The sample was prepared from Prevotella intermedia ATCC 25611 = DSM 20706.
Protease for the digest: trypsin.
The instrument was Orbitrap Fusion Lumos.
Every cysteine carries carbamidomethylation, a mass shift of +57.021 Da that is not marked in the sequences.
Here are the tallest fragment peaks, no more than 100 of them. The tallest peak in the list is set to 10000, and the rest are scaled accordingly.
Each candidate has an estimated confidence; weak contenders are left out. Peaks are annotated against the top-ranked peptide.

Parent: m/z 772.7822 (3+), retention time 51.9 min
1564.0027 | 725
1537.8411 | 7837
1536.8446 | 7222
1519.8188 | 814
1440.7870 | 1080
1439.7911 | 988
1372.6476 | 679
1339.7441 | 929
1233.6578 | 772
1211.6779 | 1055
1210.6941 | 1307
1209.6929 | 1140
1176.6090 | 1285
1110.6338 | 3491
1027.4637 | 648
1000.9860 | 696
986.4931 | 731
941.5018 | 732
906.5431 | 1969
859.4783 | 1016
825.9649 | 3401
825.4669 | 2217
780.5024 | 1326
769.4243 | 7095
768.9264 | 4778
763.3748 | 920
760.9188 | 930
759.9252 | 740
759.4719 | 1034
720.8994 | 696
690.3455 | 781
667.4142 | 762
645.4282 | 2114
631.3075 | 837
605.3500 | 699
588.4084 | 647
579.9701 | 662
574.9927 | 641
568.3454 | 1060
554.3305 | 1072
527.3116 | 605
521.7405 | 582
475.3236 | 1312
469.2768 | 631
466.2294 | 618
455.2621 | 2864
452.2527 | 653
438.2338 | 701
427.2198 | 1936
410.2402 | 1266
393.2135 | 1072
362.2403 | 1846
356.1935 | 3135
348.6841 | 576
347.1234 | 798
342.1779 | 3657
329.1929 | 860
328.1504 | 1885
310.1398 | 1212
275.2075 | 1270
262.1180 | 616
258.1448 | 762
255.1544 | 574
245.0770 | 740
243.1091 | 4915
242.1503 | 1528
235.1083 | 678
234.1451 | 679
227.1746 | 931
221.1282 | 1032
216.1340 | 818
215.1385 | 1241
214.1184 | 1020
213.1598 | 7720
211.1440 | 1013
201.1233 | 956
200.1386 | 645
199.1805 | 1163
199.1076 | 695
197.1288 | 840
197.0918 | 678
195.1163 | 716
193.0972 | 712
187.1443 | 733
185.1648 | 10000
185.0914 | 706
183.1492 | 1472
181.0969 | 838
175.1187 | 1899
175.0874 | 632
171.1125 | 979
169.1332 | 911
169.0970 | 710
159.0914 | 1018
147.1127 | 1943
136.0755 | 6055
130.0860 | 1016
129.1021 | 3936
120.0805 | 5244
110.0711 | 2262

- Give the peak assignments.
  y1	147.1127
y2	275.2075
y3	362.2403
y4	475.3236
y5	588.4084
y6	645.4282
y7	759.4719
y8	906.5431
y9^2+	527.3116
y10	1110.6338
y11	1209.6929
y11^2+	605.3500
y13	1439.7911
y14	1536.8446
y14^2+	768.9264
y15^2+	825.4669
b2	213.1598
b5	554.3305
b6	667.4142
b7	780.5024
y1-H2O	129.1021
y1-NH3	130.0860
y14-NH3	1519.8188
y14-H2O^2+	759.9252
a2	185.1648
internal PTE-H2O	310.1398
internal PTE	328.1504
internal VNQ	342.1779
internal NQI	356.1935
internal PTEV	427.2198
internal IVNQ	455.2621
internal NQII	469.2768
internal PTEVGF	631.3075
imm(F)	120.0805
y14^2+ M+1	769.4243
y15^2+ M+1	825.9649
y11 M+1	1210.6941
y13 M+1	1440.7870
y14 M+1	1537.8411

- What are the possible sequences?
  VIVNQIIPTEVGFFNGIISKK
Probability correct: 0.99

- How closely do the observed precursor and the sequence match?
  Calc. m/z 772.7824, error -0.2 ppm.